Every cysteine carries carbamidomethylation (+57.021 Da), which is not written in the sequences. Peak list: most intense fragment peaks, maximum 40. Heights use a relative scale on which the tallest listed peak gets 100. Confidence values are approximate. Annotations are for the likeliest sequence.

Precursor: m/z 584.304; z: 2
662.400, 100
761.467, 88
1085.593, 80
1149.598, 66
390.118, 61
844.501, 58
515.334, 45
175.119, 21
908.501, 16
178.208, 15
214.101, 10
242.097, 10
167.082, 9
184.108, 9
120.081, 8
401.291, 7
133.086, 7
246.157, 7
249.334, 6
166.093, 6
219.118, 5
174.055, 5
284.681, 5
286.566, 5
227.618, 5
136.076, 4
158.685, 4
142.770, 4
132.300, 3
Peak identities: 175.12 = y1, 401.29 = y3, 515.33 = y4, 662.40 = y5, 761.47 = y6, 908.50 = y7, 844.50 = y7-CH4SO, 242.10 = b2-H2O, 390.12 = b3-NH3, 120.08 = immonium F
Putative peptide: QMM(ox)VFNLIR
Estimated confidence: secure
Mods: oxidation on M3; Elemental formula: C51H86N14O13S2; Intensity explained: 62%; Bond coverage: 6 of 8; Measured neutral mass: 1166.593 Da; Order not shown by the fragments: Q1-M2

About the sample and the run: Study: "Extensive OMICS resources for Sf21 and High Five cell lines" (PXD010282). The study's record names Spodoptera frugiperda and Trichoplusia ni. Sample details: strain: High Five; material: cells; extract: tryptic peptides, high pH reversed-phase prefractionated; method: MaxQuant Andromeda peak list, HCD FTMS. For digestion, trypsin was used. The software merged each recognised isotope cluster into one peak at charge 1.